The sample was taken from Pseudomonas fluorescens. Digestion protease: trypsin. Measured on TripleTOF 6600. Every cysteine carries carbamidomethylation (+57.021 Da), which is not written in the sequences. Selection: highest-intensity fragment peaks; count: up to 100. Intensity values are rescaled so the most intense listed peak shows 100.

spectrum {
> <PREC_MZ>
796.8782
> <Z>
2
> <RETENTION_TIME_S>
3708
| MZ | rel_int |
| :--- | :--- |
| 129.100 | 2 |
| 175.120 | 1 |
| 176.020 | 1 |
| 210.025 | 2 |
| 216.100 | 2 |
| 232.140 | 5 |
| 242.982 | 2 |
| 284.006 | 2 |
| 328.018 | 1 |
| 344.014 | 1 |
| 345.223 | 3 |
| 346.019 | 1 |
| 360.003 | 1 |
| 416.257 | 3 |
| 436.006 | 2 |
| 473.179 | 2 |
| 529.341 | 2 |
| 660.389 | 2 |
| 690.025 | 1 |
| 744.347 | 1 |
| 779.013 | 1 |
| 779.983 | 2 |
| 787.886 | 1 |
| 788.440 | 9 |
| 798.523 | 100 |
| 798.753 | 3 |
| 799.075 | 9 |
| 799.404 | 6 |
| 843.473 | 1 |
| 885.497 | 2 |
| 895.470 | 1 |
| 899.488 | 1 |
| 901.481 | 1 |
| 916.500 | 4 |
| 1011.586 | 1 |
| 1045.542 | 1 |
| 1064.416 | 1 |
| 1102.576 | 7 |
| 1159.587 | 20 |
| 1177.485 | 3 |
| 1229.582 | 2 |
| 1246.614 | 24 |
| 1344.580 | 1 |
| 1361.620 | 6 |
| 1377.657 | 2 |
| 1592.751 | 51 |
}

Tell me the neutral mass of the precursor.
It is 1591.742 Da, since (m/z − 1.00728) × 2 gives that value.

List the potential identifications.
GGTMSGGEQQMLAIGR
How sure: almost certain

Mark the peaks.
[(175.120, "y1"), (216.100, "b3"), (232.140, "y2"), (345.223, "y3"), (416.257, "y4"), (473.179, "b6-H2O"), (529.341, "y5"), (660.389, "y6"), (787.886, "precursor-H2O^2"), (788.440, "y7"), (899.488, "y8-NH3"), (916.500, "y8"), (1045.542, "y9"), (1064.416, "b11"), (1102.576, "y10"), (1159.587, "y11"), (1177.485, "b12"), (1229.582, "y12-NH3"), (1246.614, "y12"), (1344.580, "b14-NH3"), (1361.620, "b14"), (1377.657, "y13"), (1592.751, "precursor")]

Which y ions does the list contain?
y1, y2, y3, y4, y5, y6, y7, y8, y9, y10, y11, y12 and y13.

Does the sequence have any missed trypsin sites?
Count: 0.